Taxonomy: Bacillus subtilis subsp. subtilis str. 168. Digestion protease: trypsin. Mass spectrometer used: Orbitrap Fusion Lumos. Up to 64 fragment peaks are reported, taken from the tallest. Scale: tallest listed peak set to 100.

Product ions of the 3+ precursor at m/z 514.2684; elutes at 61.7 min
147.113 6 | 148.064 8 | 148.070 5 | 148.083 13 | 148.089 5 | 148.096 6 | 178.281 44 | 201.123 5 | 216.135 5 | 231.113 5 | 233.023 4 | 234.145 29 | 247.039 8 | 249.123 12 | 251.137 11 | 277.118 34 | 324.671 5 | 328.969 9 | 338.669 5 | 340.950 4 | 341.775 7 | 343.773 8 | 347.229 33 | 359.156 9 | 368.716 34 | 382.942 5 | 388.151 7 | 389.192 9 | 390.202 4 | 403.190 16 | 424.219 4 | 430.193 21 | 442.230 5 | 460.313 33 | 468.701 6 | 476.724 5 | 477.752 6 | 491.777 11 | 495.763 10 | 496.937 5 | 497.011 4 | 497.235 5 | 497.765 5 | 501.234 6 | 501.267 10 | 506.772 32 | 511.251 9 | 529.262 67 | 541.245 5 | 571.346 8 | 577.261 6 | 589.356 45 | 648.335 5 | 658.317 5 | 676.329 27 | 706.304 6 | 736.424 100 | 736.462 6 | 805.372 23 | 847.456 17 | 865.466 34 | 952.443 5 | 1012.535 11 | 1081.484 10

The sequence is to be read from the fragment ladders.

For the precursor at m/z 514.2684 in charge state 3+, the neutral mass is 1539.783 Da.

Series: y; read from: C-terminus; start: water plus a proton (19.018):
y1 147.113: +128.095 = K
y2 234.145: +87.032 = S
y3 347.229: +113.084 = L/I
y4 460.313: +113.084 = L/I
y5 589.356: +129.043 = E
y6 736.424: +147.068 = F
y7 865.466: +129.042 = E
y8 1012.535: +147.069 = F
Whole peptide (MH+) minus the last y ion: 528.26 = a gap, left open

b ions read from the N-terminal end; the starting point is a proton (1.007):
b? 359.156: +358.149 = a gap, left open
b? 430.193: +71.037 = A
b? 529.262: +99.069 = V
b? 676.329: +147.067 = F
b? 805.372: +129.043 = E
b? 952.443: +147.071 = F
b? 1081.484: +129.041 = E

Partial sequence: (358.149 Da)AVFEFELLSK. L stands for leucine or isoleucine, which have the same mass.

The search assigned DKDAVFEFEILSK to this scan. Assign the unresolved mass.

- DKD: calculated 358.149, observed 358.149
Peptide mass: 1539.782 Da (calculated).

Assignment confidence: high, 99%
Ion assignments:
147.113 y1
201.123 LS internal
216.135 a2
234.145 y2
249.123 FE-CO internal
277.118 FE internal
338.669 b6++
347.229 y3
359.156 b3
368.716 y6++
390.202 FEI internal
403.190 b7++
430.193 b4
460.313 y4
476.724 b8++
497.765 y8-H2O++
501.267 a5
506.772 y8++
511.251 b5-H2O
529.262 b5
541.245 b9++
571.346 y5-H2O
589.356 y5
648.335 a6
658.317 b6-H2O
676.329 b6
736.424 y6
805.372 b7
847.456 y7-H2O
865.466 y7
952.443 b8
1012.535 y8
1081.484 b9